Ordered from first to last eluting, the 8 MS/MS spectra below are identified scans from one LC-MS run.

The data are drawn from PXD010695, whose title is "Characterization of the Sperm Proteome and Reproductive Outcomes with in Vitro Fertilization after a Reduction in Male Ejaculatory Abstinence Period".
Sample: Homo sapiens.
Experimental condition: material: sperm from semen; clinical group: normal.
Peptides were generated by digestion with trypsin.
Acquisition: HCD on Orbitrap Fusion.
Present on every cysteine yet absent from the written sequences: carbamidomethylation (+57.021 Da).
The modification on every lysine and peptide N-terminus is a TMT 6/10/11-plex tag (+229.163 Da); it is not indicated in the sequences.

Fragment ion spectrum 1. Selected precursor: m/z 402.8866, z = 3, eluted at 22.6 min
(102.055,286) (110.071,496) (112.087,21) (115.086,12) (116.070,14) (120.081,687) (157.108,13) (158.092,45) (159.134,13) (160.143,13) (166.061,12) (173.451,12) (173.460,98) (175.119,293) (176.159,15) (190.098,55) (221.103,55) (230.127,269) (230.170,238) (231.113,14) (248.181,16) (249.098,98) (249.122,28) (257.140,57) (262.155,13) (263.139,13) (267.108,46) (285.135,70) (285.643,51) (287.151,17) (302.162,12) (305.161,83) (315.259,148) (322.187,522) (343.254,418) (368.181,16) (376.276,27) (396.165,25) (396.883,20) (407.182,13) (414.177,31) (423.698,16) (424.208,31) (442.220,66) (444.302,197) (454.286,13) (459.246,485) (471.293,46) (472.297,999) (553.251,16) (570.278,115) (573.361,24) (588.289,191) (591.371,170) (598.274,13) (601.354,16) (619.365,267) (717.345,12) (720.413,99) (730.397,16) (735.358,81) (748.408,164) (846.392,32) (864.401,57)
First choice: LEFEHFR (very strong)
Protein's organism: Homo sapiens; Stretches of unproven order: none
Assigned peaks:
(102.055,286)(imm(E)) (110.071,496)(imm(H)) (112.087,21)(imm(R-17)) (115.086,12)(none) (116.070,14)(none) (120.081,687)(imm(F)) (157.108,13)(y1-18) (158.092,45)(y1-17) (159.134,13)(none) (160.143,13)(none) (166.061,12)(none) (173.451,12)(none) (173.460,98)(none) (175.119,293)(y1) (176.159,15)(none) (190.098,55)(none) (221.103,55)(none) (230.127,269)(y3(2+)) (230.170,238)(cleaved tag) (231.113,14)(none) (248.181,16)(none) (249.098,98)(internal EH-18) (249.122,28)(none) (257.140,57)(internal HF-28) (262.155,13)(none) (263.139,13)(none) (267.108,46)(internal EH) (285.135,70)(internal HF) (285.643,51)(y4-18(2+)) (287.151,17)(none) (302.162,12)(none) (305.161,83)(y2-17) (315.259,148)(a1) (322.187,522)(y2) (343.254,418)(b1) (368.181,16)(y5(2+)) (376.276,27)(none) (396.165,25)(internal FEH-18) (396.883,20)(p-18(3+)) (407.182,13)(none) (414.177,31)(internal FEH) (423.698,16)(y6-18(2+)) (424.208,31)(none) (442.220,66)(y3-17) (444.302,197)(a2) (454.286,13)(b2-18) (459.246,485)(y3) (471.293,46)(none) (472.297,999)(b2) (553.251,16)(none) (570.278,115)(y4-18) (573.361,24)(none) (588.289,191)(y4) (591.371,170)(a3) (598.274,13)(none) (601.354,16)(b3-18) (619.365,267)(b3) (717.345,12)(y5-18) (720.413,99)(a4) (730.397,16)(b4-18) (735.358,81)(y5) (748.408,164)(b4) (846.392,32)(y6-18) (864.401,57)(y6)

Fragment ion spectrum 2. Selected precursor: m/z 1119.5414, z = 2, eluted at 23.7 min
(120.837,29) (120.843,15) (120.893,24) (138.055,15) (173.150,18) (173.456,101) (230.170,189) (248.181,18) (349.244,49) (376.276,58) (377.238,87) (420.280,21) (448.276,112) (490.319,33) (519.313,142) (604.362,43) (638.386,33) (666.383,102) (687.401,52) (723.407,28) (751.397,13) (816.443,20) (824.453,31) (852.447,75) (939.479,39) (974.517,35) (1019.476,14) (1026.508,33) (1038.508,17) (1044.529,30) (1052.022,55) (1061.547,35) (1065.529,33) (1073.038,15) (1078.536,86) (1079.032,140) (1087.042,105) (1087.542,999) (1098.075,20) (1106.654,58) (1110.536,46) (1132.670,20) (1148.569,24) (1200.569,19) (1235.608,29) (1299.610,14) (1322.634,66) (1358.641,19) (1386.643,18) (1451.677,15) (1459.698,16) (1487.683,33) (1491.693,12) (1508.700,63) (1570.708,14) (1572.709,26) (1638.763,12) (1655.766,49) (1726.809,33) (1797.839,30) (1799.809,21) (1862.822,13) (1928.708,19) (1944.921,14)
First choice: FAAFGESSSSGTEM[Oxidation]NNK (very strong)
Protein's organism: Homo sapiens; Stretches of unproven order: G11-T12
Assigned peaks:
(120.837,29)(none) (120.843,15)(none) (120.893,24)(none) (138.055,15)(none) (173.150,18)(none) (173.456,101)(none) (230.170,189)(cleaved tag) (248.181,18)(none) (349.244,49)(a1) (376.276,58)(y1) (377.238,87)(b1) (420.280,21)(a2) (448.276,112)(b2) (490.319,33)(y2) (519.313,142)(b3) (604.362,43)(y3) (638.386,33)(a4) (666.383,102)(b4) (687.401,52)(y4-64) (723.407,28)(b5) (751.397,13)(y4) (816.443,20)(y5-64) (824.453,31)(a6) (852.447,75)(b6) (939.479,39)(b7) (974.517,35)(y7-64) (1019.476,14)(none) (1026.508,33)(b8) (1038.508,17)(y7) (1044.529,30)(none) (1052.022,55)(none) (1061.547,35)(y8-64) (1065.529,33)(none) (1073.038,15)(none) (1078.536,86)(none) (1079.032,140)(none) (1087.042,105)(none) (1087.542,999)(p-64(2+)) (1098.075,20)(none) (1106.654,58)(none) (1110.536,46)(p-18(2+)) (1132.670,20)(none) (1148.569,24)(y9-64) (1200.569,19)(b10) (1235.608,29)(y10-64) (1299.610,14)(y10) (1322.634,66)(y11-64) (1358.641,19)(b12) (1386.643,18)(y11) (1451.677,15)(y12-64) (1459.698,16)(a13) (1487.683,33)(b13) (1491.693,12)(none) (1508.700,63)(y13-64) (1570.708,14)(none) (1572.709,26)(y13) (1638.763,12)(none) (1655.766,49)(y14-64) (1726.809,33)(y15-64) (1797.839,30)(y16-64) (1799.809,21)(none) (1862.822,13)(b16) (1928.708,19)(none) (1944.921,14)(none)

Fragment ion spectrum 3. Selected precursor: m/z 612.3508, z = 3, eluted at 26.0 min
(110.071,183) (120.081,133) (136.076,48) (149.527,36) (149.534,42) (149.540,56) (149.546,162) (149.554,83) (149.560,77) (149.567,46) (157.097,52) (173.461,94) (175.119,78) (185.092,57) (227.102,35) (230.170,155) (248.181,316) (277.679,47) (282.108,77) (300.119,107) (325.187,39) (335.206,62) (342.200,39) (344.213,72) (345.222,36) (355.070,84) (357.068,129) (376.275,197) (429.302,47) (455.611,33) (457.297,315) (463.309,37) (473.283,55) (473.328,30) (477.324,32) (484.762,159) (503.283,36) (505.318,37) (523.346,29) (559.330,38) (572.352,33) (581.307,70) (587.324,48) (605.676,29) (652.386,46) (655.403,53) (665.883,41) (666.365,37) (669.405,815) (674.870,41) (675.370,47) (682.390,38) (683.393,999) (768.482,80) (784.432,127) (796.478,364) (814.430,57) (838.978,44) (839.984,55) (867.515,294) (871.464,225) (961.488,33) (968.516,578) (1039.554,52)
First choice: NLPEIAPSDPVQIGR (strong)
Protein's organism: Homo sapiens; Stretches of unproven order: P3-E4, I13-G14
Assigned peaks:
(110.071,183)(none) (120.081,133)(none) (136.076,48)(none) (149.527,36)(none) (149.534,42)(none) (149.540,56)(none) (149.546,162)(none) (149.554,83)(none) (149.560,77)(none) (149.567,46)(none) (157.097,52)(internal PS-28) (173.461,94)(none) (175.119,78)(y1) (185.092,57)(internal PS) (227.102,35)(internal PE) (230.170,155)(cleaved tag) (248.181,316)(none) (277.679,47)(none) (282.108,77)(internal PSD-18) (300.119,107)(internal PSD) (325.187,39)(internal PVQ) (335.206,62)(y6(2+)) (342.200,39)(none) (344.213,72)(b1) (345.222,36)(y3) (355.070,84)(none) (357.068,129)(none) (376.275,197)(none) (429.302,47)(a2) (455.611,33)(none) (457.297,315)(b2) (463.309,37)(none) (473.283,55)(y4) (473.328,30)(none) (477.324,32)(none) (484.762,159)(y9(2+)) (503.283,36)(none) (505.318,37)(none) (523.346,29)(none) (559.330,38)(none) (572.352,33)(y5) (581.307,70)(none) (587.324,48)(none) (605.676,29)(none) (652.386,46)(none) (655.403,53)(none) (665.883,41)(none) (666.365,37)(b4-17) (669.405,815)(y6) (674.870,41)(none) (675.370,47)(none) (682.390,38)(none) (683.393,999)(b4) (768.482,80)(a5) (784.432,127)(y7) (796.478,364)(b5) (814.430,57)(none) (838.978,44)(none) (839.984,55)(none) (867.515,294)(b6) (871.464,225)(y8) (961.488,33)(none) (968.516,578)(y9) (1039.554,52)(y10)

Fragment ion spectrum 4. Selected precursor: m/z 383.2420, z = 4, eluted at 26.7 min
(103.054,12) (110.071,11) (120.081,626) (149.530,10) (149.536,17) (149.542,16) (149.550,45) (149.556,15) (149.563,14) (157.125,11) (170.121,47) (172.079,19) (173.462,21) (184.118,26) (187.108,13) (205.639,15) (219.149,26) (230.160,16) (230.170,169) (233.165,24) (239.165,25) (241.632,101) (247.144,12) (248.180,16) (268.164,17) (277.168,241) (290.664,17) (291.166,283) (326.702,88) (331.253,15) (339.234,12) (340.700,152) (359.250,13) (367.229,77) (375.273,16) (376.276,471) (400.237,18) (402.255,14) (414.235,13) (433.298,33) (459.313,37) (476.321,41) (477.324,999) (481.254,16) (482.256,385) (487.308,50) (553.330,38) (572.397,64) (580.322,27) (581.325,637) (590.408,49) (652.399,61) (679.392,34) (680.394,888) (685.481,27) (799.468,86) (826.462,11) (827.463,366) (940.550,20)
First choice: HDVVFLITK (very strong)
Protein's organism: Homo sapiens; Stretches of unproven order: none
Assigned peaks:
(103.054,12)(none) (110.071,11)(imm(H)) (120.081,626)(imm(F)) (149.530,10)(none) (149.536,17)(none) (149.542,16)(none) (149.550,45)(none) (149.556,15)(none) (149.563,14)(none) (157.125,11)(none) (170.121,47)(none) (172.079,19)(none) (173.462,21)(none) (184.118,26)(b1(2+)) (187.108,13)(none) (205.639,15)(none) (219.149,26)(internal VF-28) (230.160,16)(y2-18(2+)) (230.170,169)(cleaved tag) (233.165,24)(none) (239.165,25)(y2(2+)) (241.632,101)(b2(2+)) (247.144,12)(internal VF) (248.180,16)(none) (268.164,17)(none) (277.168,241)(none) (290.664,17)(none) (291.166,283)(b3(2+)) (326.702,88)(none) (331.253,15)(none) (339.234,12)(a1) (340.700,152)(b4(2+)) (359.250,13)(y1-17) (367.229,77)(b1) (375.273,16)(none) (376.276,471)(y1) (400.237,18)(none) (402.255,14)(none) (414.235,13)(b5(2+)) (433.298,33)(none) (459.313,37)(y2-18) (476.321,41)(none) (477.324,999)(y2) (481.254,16)(none) (482.256,385)(b2) (487.308,50)(none) (553.330,38)(a3) (572.397,64)(y3-18) (580.322,27)(none) (581.325,637)(b3) (590.408,49)(y3) (652.399,61)(a4) (679.392,34)(none) (680.394,888)(b4) (685.481,27)(y4-18) (799.468,86)(a5) (826.462,11)(none) (827.463,366)(b5) (940.550,20)(b6)

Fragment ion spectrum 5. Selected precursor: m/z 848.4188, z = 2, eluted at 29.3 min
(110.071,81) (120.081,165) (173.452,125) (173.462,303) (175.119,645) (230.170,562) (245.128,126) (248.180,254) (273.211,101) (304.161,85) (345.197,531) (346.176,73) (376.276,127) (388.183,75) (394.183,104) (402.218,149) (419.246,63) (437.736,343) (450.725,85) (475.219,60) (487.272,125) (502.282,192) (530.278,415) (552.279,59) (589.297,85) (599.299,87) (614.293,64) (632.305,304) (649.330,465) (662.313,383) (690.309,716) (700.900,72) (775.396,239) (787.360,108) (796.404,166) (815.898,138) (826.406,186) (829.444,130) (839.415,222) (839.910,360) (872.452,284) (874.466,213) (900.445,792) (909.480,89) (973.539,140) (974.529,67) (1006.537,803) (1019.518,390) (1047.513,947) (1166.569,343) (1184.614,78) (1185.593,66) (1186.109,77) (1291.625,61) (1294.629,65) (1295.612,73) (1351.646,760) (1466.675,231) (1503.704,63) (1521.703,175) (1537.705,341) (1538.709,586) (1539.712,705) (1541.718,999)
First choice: DGQCPLFPFTER (very strong)
Protein's organism: Homo sapiens; Stretches of unproven order: none
Assigned peaks:
(110.071,81)(none) (120.081,165)(imm(F)) (173.452,125)(none) (173.462,303)(none) (175.119,645)(y1) (230.170,562)(cleaved tag) (245.128,126)(internal FP) (248.180,254)(none) (273.211,101)(none) (304.161,85)(y2) (345.197,531)(b1) (346.176,73)(internal PFT) (376.276,127)(none) (388.183,75)(y3-17) (394.183,104)(none) (402.218,149)(b2) (419.246,63)(none) (437.736,343)(none) (450.725,85)(none) (475.219,60)(internal PFTE) (487.272,125)(none) (502.282,192)(a3) (530.278,415)(b3) (552.279,59)(y4) (589.297,85)(none) (599.299,87)(none) (614.293,64)(none) (632.305,304)(y5-17) (649.330,465)(y5) (662.313,383)(a4) (690.309,716)(b4) (700.900,72)(none) (775.396,239)(none) (787.360,108)(b5) (796.404,166)(y6) (815.898,138)(none) (826.406,186)(none) (829.444,130)(none) (839.415,222)(p-18(2+)) (839.910,360)(p-17(2+)) (872.452,284)(a6) (874.466,213)(none) (900.445,792)(b6) (909.480,89)(y7) (973.539,140)(none) (974.529,67)(none) (1006.537,803)(y8) (1019.518,390)(a7) (1047.513,947)(b7) (1166.569,343)(y9) (1184.614,78)(none) (1185.593,66)(none) (1186.109,77)(none) (1291.625,61)(b9) (1294.629,65)(y10) (1295.612,73)(none) (1351.646,760)(y11) (1466.675,231)(none) (1503.704,63)(b11-18) (1521.703,175)(none) (1537.705,341)(none) (1538.709,586)(none) (1539.712,705)(none) (1541.718,999)(none)

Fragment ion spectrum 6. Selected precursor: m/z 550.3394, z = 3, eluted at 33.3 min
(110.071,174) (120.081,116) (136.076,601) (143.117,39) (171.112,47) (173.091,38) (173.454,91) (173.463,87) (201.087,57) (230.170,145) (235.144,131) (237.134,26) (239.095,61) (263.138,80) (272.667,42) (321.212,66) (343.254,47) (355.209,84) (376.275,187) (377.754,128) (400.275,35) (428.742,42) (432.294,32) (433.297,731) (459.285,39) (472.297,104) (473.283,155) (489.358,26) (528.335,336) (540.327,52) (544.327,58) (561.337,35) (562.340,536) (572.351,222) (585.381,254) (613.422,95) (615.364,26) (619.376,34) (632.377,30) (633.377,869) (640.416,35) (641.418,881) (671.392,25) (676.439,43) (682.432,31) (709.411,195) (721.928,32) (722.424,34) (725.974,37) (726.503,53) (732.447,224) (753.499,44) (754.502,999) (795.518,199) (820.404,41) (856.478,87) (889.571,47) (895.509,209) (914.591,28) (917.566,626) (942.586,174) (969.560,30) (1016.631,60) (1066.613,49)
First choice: IGQLIYVAEGK (very strong)
Protein's organism: Homo sapiens; Stretches of unproven order: none
Assigned peaks:
(110.071,174)(none) (120.081,116)(none) (136.076,601)(imm(Y)) (143.117,39)(internal VA-28) (171.112,47)(internal VA) (173.091,38)(internal AE-28) (173.454,91)(none) (173.463,87)(none) (201.087,57)(internal AE) (230.170,145)(cleaved tag) (235.144,131)(internal YV-28) (237.134,26)(none) (239.095,61)(none) (263.138,80)(internal YV) (272.667,42)(y3-18(2+)) (321.212,66)(none) (343.254,47)(b1) (355.209,84)(none) (376.275,187)(y1) (377.754,128)(none) (400.275,35)(b2) (428.742,42)(none) (432.294,32)(none) (433.297,731)(y2) (459.285,39)(none) (472.297,104)(none) (473.283,155)(none) (489.358,26)(none) (528.335,336)(b3) (540.327,52)(none) (544.327,58)(y3-18) (561.337,35)(y8(2+)) (562.340,536)(y3) (572.351,222)(none) (585.381,254)(none) (613.422,95)(a4) (615.364,26)(y4-18) (619.376,34)(none) (632.377,30)(none) (633.377,869)(y4) (640.416,35)(none) (641.418,881)(b4) (671.392,25)(none) (676.439,43)(none) (682.432,31)(none) (709.411,195)(none) (721.928,32)(none) (722.424,34)(none) (725.974,37)(none) (726.503,53)(a5) (732.447,224)(y5) (753.499,44)(none) (754.502,999)(b5) (795.518,199)(none) (820.404,41)(none) (856.478,87)(none) (889.571,47)(a6) (895.509,209)(y6) (914.591,28)(none) (917.566,626)(b6) (942.586,174)(none) (969.560,30)(none) (1016.631,60)(b7) (1066.613,49)(none)

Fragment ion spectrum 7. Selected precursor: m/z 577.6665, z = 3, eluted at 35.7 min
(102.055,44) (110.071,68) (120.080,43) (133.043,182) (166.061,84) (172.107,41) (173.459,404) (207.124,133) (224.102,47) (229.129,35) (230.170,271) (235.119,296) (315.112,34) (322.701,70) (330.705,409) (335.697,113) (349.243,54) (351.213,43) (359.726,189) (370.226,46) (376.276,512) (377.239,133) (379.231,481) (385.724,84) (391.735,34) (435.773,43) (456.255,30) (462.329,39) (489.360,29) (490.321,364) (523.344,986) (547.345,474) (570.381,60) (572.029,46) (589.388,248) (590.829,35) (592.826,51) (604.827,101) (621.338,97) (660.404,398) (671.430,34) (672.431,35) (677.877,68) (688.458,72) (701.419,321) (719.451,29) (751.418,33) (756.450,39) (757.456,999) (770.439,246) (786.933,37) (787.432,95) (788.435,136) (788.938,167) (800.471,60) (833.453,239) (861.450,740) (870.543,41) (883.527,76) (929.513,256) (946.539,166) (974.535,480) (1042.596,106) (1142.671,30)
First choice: FIGPGCLPHFK (very strong)
Protein's organism: Homo sapiens; Stretches of unproven order: P4-G5
Assigned peaks:
(102.055,44)(none) (110.071,68)(imm(H)) (120.080,43)(imm(F)) (133.043,182)(imm(C(cam))) (166.061,84)(none) (172.107,41)(none) (173.459,404)(none) (207.124,133)(internal PH-28) (224.102,47)(none) (229.129,35)(none) (230.170,271)(cleaved tag) (235.119,296)(internal PH) (315.112,34)(internal PGC) (322.701,70)(none) (330.705,409)(y3(2+)) (335.697,113)(none) (349.243,54)(a1) (351.213,43)(none) (359.726,189)(none) (370.226,46)(none) (376.276,512)(y1) (377.239,133)(b1) (379.231,481)(y4(2+)) (385.724,84)(none) (391.735,34)(none) (435.773,43)(y5(2+)) (456.255,30)(none) (462.329,39)(a2) (489.360,29)(none) (490.321,364)(b2) (523.344,986)(y2) (547.345,474)(b3) (570.381,60)(none) (572.029,46)(none) (589.388,248)(none) (590.829,35)(none) (592.826,51)(y8(2+)) (604.827,101)(b9(2+)) (621.338,97)(y9(2+)) (660.404,398)(y3) (671.430,34)(none) (672.431,35)(none) (677.877,68)(y10(2+)) (688.458,72)(none) (701.419,321)(b5) (719.451,29)(none) (751.418,33)(none) (756.450,39)(none) (757.456,999)(y4) (770.439,246)(none) (786.933,37)(none) (787.432,95)(none) (788.435,136)(none) (788.938,167)(none) (800.471,60)(none) (833.453,239)(a6) (861.450,740)(b6) (870.543,41)(y5) (883.527,76)(none) (929.513,256)(none) (946.539,166)(a7) (974.535,480)(b7) (1042.596,106)(none) (1142.671,30)(none)

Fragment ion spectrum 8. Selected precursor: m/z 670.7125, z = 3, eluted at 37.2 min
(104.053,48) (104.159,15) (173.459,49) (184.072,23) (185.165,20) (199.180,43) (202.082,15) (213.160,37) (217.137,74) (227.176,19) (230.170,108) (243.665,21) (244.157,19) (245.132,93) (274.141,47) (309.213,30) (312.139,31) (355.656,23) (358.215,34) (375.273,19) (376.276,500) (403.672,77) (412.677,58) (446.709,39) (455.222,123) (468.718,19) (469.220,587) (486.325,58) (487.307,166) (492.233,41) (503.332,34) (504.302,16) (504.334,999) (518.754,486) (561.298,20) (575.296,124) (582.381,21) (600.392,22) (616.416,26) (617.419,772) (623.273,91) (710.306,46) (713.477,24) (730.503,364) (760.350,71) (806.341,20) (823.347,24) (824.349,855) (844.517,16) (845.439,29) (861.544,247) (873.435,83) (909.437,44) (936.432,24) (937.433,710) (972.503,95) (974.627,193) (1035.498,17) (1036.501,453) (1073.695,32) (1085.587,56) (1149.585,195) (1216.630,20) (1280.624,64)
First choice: M[Oxidation]DMSNIVLMLIQK (very strong)
Protein's organism: Homo sapiens; Stretches of unproven order: M1-D2
Assigned peaks:
(104.053,48)(imm(M)) (104.159,15)(none) (173.459,49)(none) (184.072,23)(internal SN-18) (185.165,20)(internal IV-28) (199.180,43)(internal LI-28) (202.082,15)(internal SN) (213.160,37)(internal IV) (217.137,74)(internal LM-28) (227.176,19)(internal LI) (230.170,108)(cleaved tag) (243.665,21)(none) (244.157,19)(y2-17(2+)) (245.132,93)(internal LM) (274.141,47)(none) (309.213,30)(y3(2+)) (312.139,31)(none) (355.656,23)(none) (358.215,34)(internal LML) (375.273,19)(none) (376.276,500)(y1) (403.672,77)(none) (412.677,58)(none) (446.709,39)(none) (455.222,123)(none) (468.718,19)(none) (469.220,587)(none) (486.325,58)(y2-18) (487.307,166)(y2-17) (492.233,41)(b2) (503.332,34)(none) (504.302,16)(none) (504.334,999)(y2) (518.754,486)(none) (561.298,20)(none) (575.296,124)(none) (582.381,21)(none) (600.392,22)(y3-17) (616.416,26)(none) (617.419,772)(y3) (623.273,91)(b3) (710.306,46)(b4) (713.477,24)(y4-17) (730.503,364)(y4) (760.350,71)(b5-64) (806.341,20)(b5-18) (823.347,24)(none) (824.349,855)(b5) (844.517,16)(y5-17) (845.439,29)(none) (861.544,247)(y5) (873.435,83)(b6-64) (909.437,44)(a6) (936.432,24)(none) (937.433,710)(b6) (972.503,95)(b7-64) (974.627,193)(y6) (1035.498,17)(none) (1036.501,453)(b7) (1073.695,32)(y7) (1085.587,56)(b8-64) (1149.585,195)(b8) (1216.630,20)(b9-64) (1280.624,64)(b9)